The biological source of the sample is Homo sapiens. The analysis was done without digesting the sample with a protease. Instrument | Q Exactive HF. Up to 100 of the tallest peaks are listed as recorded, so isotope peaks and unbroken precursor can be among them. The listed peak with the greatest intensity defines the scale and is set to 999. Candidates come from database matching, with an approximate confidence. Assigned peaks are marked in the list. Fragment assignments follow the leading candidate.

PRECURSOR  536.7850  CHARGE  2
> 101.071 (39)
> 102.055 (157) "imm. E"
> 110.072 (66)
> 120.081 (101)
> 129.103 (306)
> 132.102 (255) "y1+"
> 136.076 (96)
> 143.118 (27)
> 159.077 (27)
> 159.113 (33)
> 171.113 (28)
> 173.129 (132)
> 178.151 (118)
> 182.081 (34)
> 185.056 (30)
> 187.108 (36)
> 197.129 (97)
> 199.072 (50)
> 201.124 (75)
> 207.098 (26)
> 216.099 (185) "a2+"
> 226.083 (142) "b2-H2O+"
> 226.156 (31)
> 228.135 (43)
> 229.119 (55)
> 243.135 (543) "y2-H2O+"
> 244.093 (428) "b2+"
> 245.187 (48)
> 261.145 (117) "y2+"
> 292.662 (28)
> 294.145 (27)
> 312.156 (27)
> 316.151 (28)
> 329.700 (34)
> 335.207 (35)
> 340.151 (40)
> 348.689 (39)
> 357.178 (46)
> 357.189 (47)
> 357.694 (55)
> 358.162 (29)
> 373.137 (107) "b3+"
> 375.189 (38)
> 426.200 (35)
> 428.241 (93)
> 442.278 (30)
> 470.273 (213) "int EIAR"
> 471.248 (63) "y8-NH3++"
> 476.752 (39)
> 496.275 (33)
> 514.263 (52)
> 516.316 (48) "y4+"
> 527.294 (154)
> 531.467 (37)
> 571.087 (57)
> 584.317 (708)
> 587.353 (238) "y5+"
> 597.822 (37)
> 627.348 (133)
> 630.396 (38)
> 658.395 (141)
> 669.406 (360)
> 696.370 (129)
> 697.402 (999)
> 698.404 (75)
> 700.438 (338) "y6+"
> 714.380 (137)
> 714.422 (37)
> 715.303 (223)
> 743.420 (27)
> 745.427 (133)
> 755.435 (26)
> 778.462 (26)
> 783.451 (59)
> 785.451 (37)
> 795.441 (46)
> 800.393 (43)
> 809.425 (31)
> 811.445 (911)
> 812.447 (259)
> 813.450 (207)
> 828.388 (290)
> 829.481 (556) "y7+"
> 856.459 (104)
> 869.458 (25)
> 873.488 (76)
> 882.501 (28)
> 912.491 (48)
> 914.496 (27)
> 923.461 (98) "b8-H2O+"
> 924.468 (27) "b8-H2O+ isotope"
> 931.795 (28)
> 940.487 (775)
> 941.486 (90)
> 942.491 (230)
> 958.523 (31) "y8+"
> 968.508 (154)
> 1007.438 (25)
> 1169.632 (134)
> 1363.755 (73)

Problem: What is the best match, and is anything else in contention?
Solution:
* NEEIARVEL: 0.99
Likely co-fragmented peptide: KEANAISVEL, charge 2, m/z 537.30; its peaks: b5+ 514.263, b6+ 627.348, b7+ 714.380, b8+ 813.450, b9+ 942.491